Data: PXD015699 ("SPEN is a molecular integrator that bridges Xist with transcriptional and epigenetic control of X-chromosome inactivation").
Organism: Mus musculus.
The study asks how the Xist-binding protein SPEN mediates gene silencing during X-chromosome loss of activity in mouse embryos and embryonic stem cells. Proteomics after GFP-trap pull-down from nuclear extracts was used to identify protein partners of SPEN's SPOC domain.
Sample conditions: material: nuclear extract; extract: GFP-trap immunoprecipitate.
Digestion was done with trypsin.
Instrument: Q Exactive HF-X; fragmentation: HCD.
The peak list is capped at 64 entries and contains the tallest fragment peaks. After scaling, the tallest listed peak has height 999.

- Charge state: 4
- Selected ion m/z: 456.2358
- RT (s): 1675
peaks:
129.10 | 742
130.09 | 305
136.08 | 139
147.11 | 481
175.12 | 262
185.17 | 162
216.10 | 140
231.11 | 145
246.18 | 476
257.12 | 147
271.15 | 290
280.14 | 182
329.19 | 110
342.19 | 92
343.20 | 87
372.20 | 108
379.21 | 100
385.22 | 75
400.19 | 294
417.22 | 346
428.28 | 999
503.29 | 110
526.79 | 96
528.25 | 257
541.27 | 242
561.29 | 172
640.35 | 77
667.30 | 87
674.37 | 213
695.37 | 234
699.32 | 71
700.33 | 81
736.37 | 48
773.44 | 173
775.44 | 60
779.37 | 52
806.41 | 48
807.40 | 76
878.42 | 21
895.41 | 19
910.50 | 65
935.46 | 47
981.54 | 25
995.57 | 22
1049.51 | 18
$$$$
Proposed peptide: RNEQNGAAAHVIAEDVK - high, 99%
Mass error: +0.6 ppm
Intensity explained: 52%
Bond coverage: 12 of 16
Peak annotations: {"y1-H2O": 129.10, "y1-NH3": 130.09, "y1": 147.11, "y2": 246.18, "b2": 271.15, "int(AAH)": 280.14, "y3-H2O": 343.20, "a3": 372.20, "int(AAHV)": 379.21, "b3": 400.19, "y10 2+": 526.79, "b4": 528.25, "y5": 561.29, "y6": 674.37, "b6": 699.32, "y7": 773.44, "b9-NH3": 895.41, "y8": 910.50, "y9": 981.54}